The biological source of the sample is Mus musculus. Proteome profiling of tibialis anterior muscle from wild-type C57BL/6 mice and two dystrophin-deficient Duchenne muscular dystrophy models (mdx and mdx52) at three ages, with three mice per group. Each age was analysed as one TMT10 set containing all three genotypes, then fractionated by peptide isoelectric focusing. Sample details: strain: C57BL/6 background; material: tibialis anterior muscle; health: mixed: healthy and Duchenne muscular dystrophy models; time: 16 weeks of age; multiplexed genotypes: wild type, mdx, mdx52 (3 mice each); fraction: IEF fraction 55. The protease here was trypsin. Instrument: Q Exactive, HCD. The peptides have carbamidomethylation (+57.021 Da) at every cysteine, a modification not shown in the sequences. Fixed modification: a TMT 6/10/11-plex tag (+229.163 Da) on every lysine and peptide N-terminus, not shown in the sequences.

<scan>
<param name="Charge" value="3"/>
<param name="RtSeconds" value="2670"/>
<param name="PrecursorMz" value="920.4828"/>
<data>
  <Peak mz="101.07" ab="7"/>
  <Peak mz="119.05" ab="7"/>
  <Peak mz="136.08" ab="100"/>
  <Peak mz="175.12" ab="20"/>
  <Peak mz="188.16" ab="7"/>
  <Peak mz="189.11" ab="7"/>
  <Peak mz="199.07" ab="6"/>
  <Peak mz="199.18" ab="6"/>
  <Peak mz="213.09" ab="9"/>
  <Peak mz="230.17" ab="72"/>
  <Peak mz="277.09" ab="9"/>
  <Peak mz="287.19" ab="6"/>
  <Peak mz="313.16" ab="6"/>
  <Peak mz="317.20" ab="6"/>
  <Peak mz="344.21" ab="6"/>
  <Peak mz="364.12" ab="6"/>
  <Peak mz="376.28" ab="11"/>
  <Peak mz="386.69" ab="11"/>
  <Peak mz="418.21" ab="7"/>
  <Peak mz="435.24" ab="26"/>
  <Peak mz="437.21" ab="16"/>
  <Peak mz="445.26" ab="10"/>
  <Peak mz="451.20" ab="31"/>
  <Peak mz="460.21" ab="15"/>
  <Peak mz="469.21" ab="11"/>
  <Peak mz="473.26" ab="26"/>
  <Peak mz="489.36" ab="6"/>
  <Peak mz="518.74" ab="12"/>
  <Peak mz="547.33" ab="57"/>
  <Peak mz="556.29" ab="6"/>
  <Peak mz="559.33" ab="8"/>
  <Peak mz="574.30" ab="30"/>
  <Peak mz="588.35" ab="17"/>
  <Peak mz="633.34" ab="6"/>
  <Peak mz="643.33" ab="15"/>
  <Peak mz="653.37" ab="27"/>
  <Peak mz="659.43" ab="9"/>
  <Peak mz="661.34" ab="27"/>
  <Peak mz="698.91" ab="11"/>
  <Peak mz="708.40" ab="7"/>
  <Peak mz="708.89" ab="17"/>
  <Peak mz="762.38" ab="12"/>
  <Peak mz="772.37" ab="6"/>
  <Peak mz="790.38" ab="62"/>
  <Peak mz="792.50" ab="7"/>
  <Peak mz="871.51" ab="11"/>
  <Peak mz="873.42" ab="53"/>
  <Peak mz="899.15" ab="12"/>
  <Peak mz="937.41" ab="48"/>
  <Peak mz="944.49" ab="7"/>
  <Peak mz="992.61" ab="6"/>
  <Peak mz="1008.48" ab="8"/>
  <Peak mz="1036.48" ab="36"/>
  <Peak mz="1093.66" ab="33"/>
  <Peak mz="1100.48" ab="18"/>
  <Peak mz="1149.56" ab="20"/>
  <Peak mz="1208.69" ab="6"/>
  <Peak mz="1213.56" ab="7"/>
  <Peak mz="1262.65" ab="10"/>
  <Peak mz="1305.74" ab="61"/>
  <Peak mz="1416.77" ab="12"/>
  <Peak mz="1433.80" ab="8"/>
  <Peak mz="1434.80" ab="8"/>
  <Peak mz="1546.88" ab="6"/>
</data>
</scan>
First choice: GGETSEM(+15.99)YLIQPDTSIKPYR 99%
Mods: oxidation on M7; Formula: C116[13C]8H197N27[15N]2O39S; Cleavages seen: 17 of 19; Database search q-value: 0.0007; Protein: Fibrinogen beta chain (Fgb, Q8K0E8); Taxon: Mus musculus; Precursor neutral mass: 2758.427 Da; Order not shown by the fragments: S15-I16, P18-Y19
Peak identities:
mz,ion
101.07,Imm-Q
136.08,Imm-Y
175.12,y1
213.09,PD internal
230.17,cleaved tag
277.09,EM(+15.99) internal
287.19,b1
344.21,b2
364.12,SEM(+15.99) internal
418.21,y3-NH3
435.24,y3
445.26,a3
473.26,b3
547.33,y7²⁺
556.29,b4-H2O
574.30,b4
633.34,a5
643.33,b5-H2O
653.37,y9²⁺
659.43,TSIK internal
661.34,b5
708.40,y10-H2O²⁺
708.89,y10-NH3²⁺
762.38,a6
772.37,b6-H2O
790.38,b6
792.50,y4
871.51,PDTSIK internal
873.42,b7-CH4SO
899.15,precursor-CH4SO³⁺
937.41,b7
992.61,y6
1036.48,b8-CH4SO
1093.66,y7
1100.48,b8
1149.56,b9-CH4SO
1208.69,y8
1213.56,b9
1262.65,b10-CH4SO
1305.74,y9
1416.77,y10-NH3
1433.80,y10
1434.80,y10 M+1
1546.88,y11